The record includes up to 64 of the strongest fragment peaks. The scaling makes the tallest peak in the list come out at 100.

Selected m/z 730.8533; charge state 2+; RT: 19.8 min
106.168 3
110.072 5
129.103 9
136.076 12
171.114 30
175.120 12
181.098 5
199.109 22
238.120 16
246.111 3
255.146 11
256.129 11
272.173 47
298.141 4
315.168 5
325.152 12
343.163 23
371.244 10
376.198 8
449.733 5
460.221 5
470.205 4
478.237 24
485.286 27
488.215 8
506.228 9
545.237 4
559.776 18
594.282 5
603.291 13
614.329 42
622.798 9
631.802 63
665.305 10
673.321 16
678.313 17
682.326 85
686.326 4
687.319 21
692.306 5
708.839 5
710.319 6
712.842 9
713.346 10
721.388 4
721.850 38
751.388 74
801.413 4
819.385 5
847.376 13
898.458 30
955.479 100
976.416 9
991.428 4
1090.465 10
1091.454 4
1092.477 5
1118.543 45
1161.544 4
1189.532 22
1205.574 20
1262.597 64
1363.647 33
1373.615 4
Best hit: PTGSYGFHENVPR, probability 0.99
Error: +5.2 ppm
Share of listed intensity explained: 87%
Cleavages seen: 12 of 12
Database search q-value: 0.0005
From protein: Peptidyl-prolyl cis-trans isomerase (ppiB-2, Q72AW7)
Position in protein: 140-152
Peptide ends: one end was not made by the enzyme
Stretches of unproven order: none
Fragment annotation:
imm. H 110.072
imm. Y 136.076
a2 171.114
y1 175.120
b2-H2O 181.098
b2 199.109
b3-H2O 238.120
int(TGS) 246.111
y2-NH3 255.146
b3 256.129
y2 272.173
a4 315.168
b4-H2O 325.152
b4 343.163
y3 371.244
y6++ 376.198
y7++ 449.733
y4 485.286
b5-H2O 488.215
b5 506.228
b6-H2O 545.237
y9++ 559.776
y10-H2O++ 594.282
y10++ 603.291
y5 614.329
y11-H2O++ 622.798
y11++ 631.802
y12-H2O++ 673.321
y12++ 682.326
b7-H2O 692.306
b7 710.319
prec-H2O++ 721.850
y6 751.388
a8 819.385
b8 847.376
y7 898.458
y8 955.479
b9 976.416
b10 1090.465
y9 1118.543
a11 1161.544
b11 1189.532
y10 1205.574
y11 1262.597
y12 1363.647

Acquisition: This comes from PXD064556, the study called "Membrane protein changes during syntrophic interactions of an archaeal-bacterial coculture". The study covers Nitratidesulfovibrio vulgaris str. Hildenborough and Methanococcus maripaludis S2. The sample: material: whole cells; medium: CCMA medium, anaerobic, 37 °C; time: stationary phase. The digesting enzyme was trypsin. Peptides were fragmented with HCD and the spectra were recorded on Orbitrap Exploris 480.